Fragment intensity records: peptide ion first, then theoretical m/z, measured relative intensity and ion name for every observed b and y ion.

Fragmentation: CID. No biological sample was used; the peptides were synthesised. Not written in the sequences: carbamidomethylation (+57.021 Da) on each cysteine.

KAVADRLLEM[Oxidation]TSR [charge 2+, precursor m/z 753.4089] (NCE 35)
485.272[25] b5
510.234[25] y4
511.277[75] y8++
689.361[50] y12++
996.584[100] b9

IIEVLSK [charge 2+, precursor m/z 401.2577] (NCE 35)
227.175[28] b2
234.145[2] y2
288.174[3] y5++
344.716[2] y6++
347.229[2] y3
356.218[3] b3
446.297[6] y4
455.286[2] b4
568.370[1] b5
575.340[100] y5
688.424[11] y6

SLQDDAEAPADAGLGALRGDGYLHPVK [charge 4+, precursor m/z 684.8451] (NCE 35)
201.123[2] b2
329.182[2] b3
343.234[2] y3
407.235[1] y7++
444.209[2] b4
464.748[1] y8++
480.293[1] y4
518.291[3] y15+++
541.970[5] y16+++
559.236[6] b5
571.309[2] y10++
580.313[2] y17+++
593.377[2] y5
627.851[5] y11++
630.273[31] b6
636.343[100] y19+++
660.022[34] y20+++
663.370[11] y12++
691.881[18] y13++
703.036[8] y21+++
726.715[17] y22+++
748.423[5] y14++
759.316[12] b7
765.057[9] y23+++
776.933[29] y15++
803.400[29] y24+++
812.452[16] y16++
813.462[8] y7
830.353[15] b8
831.066[6] b25+++
846.086[67] y25+++
864.089[1] b26+++
869.965[12] y17++
904.942[1] b19++
905.484[9] y18++
954.010[44] y19++
985.510[1] y9
989.529[12] y20++
990.966[5] b21++
1054.050[5] y21++
1089.569[1] y22++
1113.469[2] b11
1241.528[4] b13

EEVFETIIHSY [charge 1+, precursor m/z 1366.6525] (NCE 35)
406.172[10] y3
505.229[3] b4
519.256[15] y4
632.340[9] y5
634.272[3] b5
733.388[17] y6
735.320[9] b6
848.404[21] b7
862.430[8] y7
961.488[23] b8
1009.499[12] y8
1098.547[99] b9
1108.567[15] y9
1185.579[100] b10
1237.610[6] y10

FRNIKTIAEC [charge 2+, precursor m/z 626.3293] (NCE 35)
179.048[10] y1
304.177[8] b2
308.091[15] y2
330.203[3] b5++
361.181[3] y6++
379.128[36] y3
380.727[7] b6++
418.220[8] b3
437.269[10] b7++
472.787[5] b8++
474.745[5] y8++
492.212[22] y4
531.304[53] b4
537.309[71] b9++
552.795[19] y9++
593.260[27] y5
659.399[97] b5
721.355[19] y6
760.446[24] b6
834.439[7] y7
873.531[100] b7
944.568[93] b8
948.482[10] y8
1073.610[41] b9
1104.583[2] y9

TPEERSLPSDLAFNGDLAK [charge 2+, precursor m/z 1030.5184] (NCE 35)
331.234[9] y3
446.261[2] y4
503.282[7] y5
613.294[7] b5
617.325[14] y6
700.326[7] b6
764.394[21] y7
779.381[2] b14++
802.426[12] y15++
813.410[47] b7
835.431[19] y8
865.405[9] b16++
866.947[60] y16++
921.947[9] b17++
931.468[33] y17++
948.515[100] y9
957.466[9] b18++
979.995[7] y18++
997.495[9] b9
1063.542[7] y10
1112.522[91] b10
1225.606[19] b11
1247.627[51] y12
1296.643[28] b12
1360.711[5] y13
1443.711[19] b13
1447.743[7] y14
1557.754[12] b14
1729.803[26] b16
1842.887[7] b17
1913.924[5] b18

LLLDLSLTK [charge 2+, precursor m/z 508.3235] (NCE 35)
227.175[31] b2
248.160[1] y2
340.259[4] b3
361.245[2] y3
395.239[4] y7++
448.277[6] y4
451.781[2] y8++
455.286[5] b4
561.361[6] y5
568.370[3] b5
655.403[1] b6
676.388[19] y6
789.472[100] y7
869.534[1] b8
902.556[4] y8

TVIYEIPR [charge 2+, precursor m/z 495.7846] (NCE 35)
201.123[36] b2
272.172[10] y2
314.207[16] b3
385.256[9] y3
395.727[39] y6++
477.271[8] b4
514.298[20] y4
606.313[5] b5
677.362[53] y5
719.397[5] b6
790.446[100] y6

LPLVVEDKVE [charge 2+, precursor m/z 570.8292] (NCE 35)
211.144[20] b2
247.129[8] y2
310.150[24] y5++
324.228[16] b3
359.685[2] y6++
375.224[4] y3
409.219[9] y7++
423.297[30] b4
447.768[4] b8++
465.761[6] y8++
490.251[16] y4
497.303[33] b9++
514.287[81] y9++
522.365[21] b5
619.293[33] y5
651.408[9] b6
718.362[100] y6
766.435[10] b7
817.430[46] y7
894.529[30] b8
930.514[29] y8
993.598[28] b9
1027.567[7] y9

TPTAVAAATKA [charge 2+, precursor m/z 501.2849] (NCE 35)
199.108[20] b2
218.150[6] y2
231.140[3] y5++
300.155[6] b3
316.192[6] y7++
319.198[6] y3
351.711[4] y8++
371.193[17] b4
390.235[16] y4
402.235[23] y9++
450.761[46] y10++
456.761[100] b10++
461.272[27] y5
470.261[34] b5
532.309[54] y6
541.298[19] b6
612.335[12] b7
631.377[53] y7
683.372[11] b8
702.414[29] y8
784.420[22] b9
803.462[47] y9
900.515[2] y10

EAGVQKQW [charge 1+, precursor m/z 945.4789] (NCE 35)
333.156[6] y2
357.177[4] b4
461.251[30] y3
485.235[11] b5
589.309[22] y4
613.330[19] b6
688.378[4] y5
741.389[100] b7
745.399[30] y6
816.436[20] y7